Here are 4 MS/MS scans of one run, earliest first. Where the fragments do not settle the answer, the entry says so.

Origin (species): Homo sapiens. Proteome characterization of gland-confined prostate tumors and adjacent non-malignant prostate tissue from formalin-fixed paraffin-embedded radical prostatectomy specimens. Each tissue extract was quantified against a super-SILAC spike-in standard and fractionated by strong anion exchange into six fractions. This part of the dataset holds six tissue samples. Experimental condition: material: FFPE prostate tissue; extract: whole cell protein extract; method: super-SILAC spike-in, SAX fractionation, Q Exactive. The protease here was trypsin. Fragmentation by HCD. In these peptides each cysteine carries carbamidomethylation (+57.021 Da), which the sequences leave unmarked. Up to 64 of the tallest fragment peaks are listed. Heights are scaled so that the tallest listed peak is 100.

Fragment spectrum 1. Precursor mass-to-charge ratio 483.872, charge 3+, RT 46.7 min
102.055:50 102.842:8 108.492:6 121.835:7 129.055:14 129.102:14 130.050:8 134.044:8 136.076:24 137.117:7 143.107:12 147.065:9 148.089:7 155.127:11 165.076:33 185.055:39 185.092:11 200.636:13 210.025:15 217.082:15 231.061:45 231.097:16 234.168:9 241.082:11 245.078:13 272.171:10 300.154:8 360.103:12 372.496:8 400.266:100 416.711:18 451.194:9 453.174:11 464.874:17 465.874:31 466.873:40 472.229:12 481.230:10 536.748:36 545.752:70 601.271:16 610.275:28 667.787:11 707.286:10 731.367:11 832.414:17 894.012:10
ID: DN[Deamidated]EEETTDDPRK
Conf.: 0.99
Fragment assignments: y3 (400.27), y9^2 (545.75), E immonium (102.06), b2 (231.06), y9-18^2 (536.75), y10^2 (610.28), y7^2 (416.71), y7 (832.41), y10-18^2 (601.27), ET internal (231.10), TD internal (217.08), y1-18 (129.10), N[Deamidated]E internal (245.08), y3^2 (200.64), b3 (360.10), y8-18^2 (472.23), y6 (731.37), y11^2 (667.79), y8^2 (481.23)

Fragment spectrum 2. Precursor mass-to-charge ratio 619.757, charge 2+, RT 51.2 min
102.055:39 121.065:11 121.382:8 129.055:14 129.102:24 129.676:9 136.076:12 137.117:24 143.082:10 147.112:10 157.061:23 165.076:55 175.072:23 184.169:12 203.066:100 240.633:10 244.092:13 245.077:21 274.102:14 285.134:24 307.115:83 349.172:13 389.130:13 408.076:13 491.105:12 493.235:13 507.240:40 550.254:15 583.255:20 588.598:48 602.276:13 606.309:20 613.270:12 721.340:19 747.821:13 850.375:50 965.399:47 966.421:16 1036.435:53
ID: SDADEN[Deamidated]VSASDK
Conf.: 0.99
Fragment assignments: b2 (203.07), y10 (1036.44), y8 (850.38), y9 (965.40), y5 (507.24), E immonium (102.06), y1-18 (129.10), a2 (175.07), DE internal (245.08), y6 (606.31), y7 (721.34), b3 (274.10), b4 (389.13), y3 (349.17), y1 (147.11)

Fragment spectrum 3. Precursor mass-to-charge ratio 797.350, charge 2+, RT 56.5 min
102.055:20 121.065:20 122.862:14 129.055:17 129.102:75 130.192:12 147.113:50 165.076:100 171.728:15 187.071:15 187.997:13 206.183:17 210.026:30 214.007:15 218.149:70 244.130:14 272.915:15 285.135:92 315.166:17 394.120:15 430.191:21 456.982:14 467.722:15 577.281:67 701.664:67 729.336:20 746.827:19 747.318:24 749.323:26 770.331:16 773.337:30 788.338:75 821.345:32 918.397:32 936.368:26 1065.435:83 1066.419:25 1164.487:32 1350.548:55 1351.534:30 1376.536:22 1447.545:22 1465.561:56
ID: KDADVEDEDTEEAK
Conf.: 0.90
Fragment assignments: y9 (1065.44), y1-18 (129.10), prec-18^2 (788.34), y2 (218.15), y5 (577.28), y13 (1465.56), y12 (1350.55), y1 (147.11), y7 (821.35), y10 (1164.49), b7 (773.34), y8 (936.37), b13 (1447.55), b12 (1376.54), b4 (430.19), E immonium (102.06), b3 (315.17), DA internal (187.07), b2 (244.13)

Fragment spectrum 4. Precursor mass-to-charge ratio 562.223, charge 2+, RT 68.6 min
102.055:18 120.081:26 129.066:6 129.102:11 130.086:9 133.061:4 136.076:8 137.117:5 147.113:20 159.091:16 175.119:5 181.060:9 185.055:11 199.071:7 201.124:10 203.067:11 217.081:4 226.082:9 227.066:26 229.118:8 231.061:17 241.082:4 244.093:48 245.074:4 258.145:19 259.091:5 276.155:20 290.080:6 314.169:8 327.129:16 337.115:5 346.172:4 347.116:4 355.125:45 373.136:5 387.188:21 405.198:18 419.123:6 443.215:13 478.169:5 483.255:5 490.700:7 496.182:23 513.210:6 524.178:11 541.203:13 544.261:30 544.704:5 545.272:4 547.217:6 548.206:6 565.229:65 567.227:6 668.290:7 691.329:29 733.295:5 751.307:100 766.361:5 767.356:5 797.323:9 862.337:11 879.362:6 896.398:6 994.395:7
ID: EN[Deamidated]QWCEEK
Conf.: 0.65
Close rivals: ENQ[Deamidated]WCEEK 0.35
Positional isomers that this scan does not fully resolve.
Fragment assignments (first sequence): y5 (751.31), y4 (565.23), N[Deamidated]Q internal (244.09), b3-18 (355.13), b2-18 (227.07), y3-18 (387.19), y1 (147.11), y2 (276.16), y2-18 (258.15), y3 (405.20), a1 (102.06), W immonium (159.09), b4-18 (541.20), y6-17 (862.34), y1-18 (129.10), y1-17 (130.09), y7 (994.40), CE internal (290.08), CEE internal (419.12), y4-18 (547.22), y6 (879.36), y4-17 (548.21), y5-18 (733.30), b3 (373.14), EE internal (259.09), b2 (245.07), a2 (217.08), EE-18 internal (241.08), WC internal (347.12)